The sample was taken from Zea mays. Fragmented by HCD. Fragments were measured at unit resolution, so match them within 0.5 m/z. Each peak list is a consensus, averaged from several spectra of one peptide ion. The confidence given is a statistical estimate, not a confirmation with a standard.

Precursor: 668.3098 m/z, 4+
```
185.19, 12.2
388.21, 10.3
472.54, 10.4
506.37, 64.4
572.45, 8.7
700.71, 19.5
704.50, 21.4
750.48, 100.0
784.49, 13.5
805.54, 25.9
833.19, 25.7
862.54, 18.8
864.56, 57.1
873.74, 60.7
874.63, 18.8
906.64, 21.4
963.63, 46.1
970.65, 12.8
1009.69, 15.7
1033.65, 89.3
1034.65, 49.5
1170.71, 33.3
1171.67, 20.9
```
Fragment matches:
y4 506.37
y6 +DE 750.48
y9 +AVL 1033.65
y10 +H 1170.71
b21³⁺ 833.19
b17-H2O²⁺ 1009.69
a6 704.50
y10 iso1 1171.67
Candidate peptides:
1. LREGM[Oxidation]EEM[Oxidation]DETFHAVLDELFAR (0.90)
Modifications: oxidation on M5 and oxidation on M8; Elemental formula: C114H176N30O40S2; Monoisotopic mass: 2669.2102 Da; Share of listed intensity explained: 49%